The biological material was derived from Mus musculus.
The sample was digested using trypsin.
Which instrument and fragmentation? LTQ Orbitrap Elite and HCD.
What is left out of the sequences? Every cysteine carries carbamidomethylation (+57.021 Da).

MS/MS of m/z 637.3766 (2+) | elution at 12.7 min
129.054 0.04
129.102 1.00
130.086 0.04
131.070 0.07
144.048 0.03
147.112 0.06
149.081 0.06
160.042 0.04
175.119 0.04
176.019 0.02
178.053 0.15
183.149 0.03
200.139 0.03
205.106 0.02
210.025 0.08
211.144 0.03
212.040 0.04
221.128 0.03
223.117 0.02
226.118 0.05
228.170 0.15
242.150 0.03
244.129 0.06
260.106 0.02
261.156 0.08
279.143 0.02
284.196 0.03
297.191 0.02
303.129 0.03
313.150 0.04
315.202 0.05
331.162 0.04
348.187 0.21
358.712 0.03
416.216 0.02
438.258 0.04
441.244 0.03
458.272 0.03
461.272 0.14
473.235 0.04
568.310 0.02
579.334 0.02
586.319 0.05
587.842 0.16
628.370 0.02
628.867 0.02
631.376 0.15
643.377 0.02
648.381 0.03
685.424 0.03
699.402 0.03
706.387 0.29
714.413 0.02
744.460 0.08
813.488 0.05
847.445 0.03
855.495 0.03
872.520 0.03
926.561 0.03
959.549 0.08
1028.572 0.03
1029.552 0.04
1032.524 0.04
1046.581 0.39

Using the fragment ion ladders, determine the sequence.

The precursor m/z of 637.3766 at charge 2+ translates to a neutral mass of 1272.739 Da.

y-ion ladder, read starting at the C-terminus, from H2O plus a proton (19.018):
y1 147.112: +128.094 = K
y2 261.156: +114.044 = N
y3 348.187: +87.031 = S
y4 461.272: +113.085 = L/I
y6 631.376: +170.104 = possibly A + V, or G + L/I (order not shown)
y7 744.460: +113.084 = L/I
y8 872.520: +128.060 = Q
y9 959.549: +87.029 = S
y10 1046.581: +87.032 = S
Remainder from the last y ion to MH+: 227.16 = possibly K + V (order not shown)

From the N-terminus, the b series, with one proton (1.007) as its origin:
b2 228.170: +227.163 = possibly K + V (order not shown)
b3 315.202: +87.032 = S
b? 643.377: +328.175 = an unassigned stretch
b? 813.488: +170.111 = possibly A + V, or G + L/I (order not shown)
b? 926.561: +113.073 = L/I
From the last b ion to the whole peptide (MH+ - H2O): 329.17 = an unassigned stretch

Combined: {227.163}SSQL{170.111}LSNK. These steps give only the mass of each gap. L is written for L/I.

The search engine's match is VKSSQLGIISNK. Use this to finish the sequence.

The gap of 227.163 is VK, calculated 227.163.
The gap of 170.111 is GI, calculated 170.106.
Whole peptide: calculated 1272.740 Da, measured 1272.739.

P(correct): 99%
Peak assignments: 129.102 = y1-H2O, 1046.581 = y10, 348.187 = y3, 587.842 = y11++, 631.376 = y6, 228.170 = b2, 461.272 = y4, 959.549 = y9, 744.460 = y7, 261.156 = y2, 244.129 = y2-NH3, 147.112 = y1, 813.488 = b8, 315.202 = b3, 1029.552 = y10-NH3, 331.162 = y3-NH3, 130.086 = y1-NH3, 872.520 = y8, 855.495 = y8-NH3, 284.196 = internal-LGI, 211.144 = b2-NH3, 926.561 = b9, 1028.572 = y10-H2O, 242.150 = internal-QL, 303.129 = internal-SSQ, 643.377 = b6, 628.867 = prec-NH3++, 579.334 = y11-NH3++, 297.191 = b3-H2O, 628.370 = prec-H2O++, 416.216 = internal-SSQL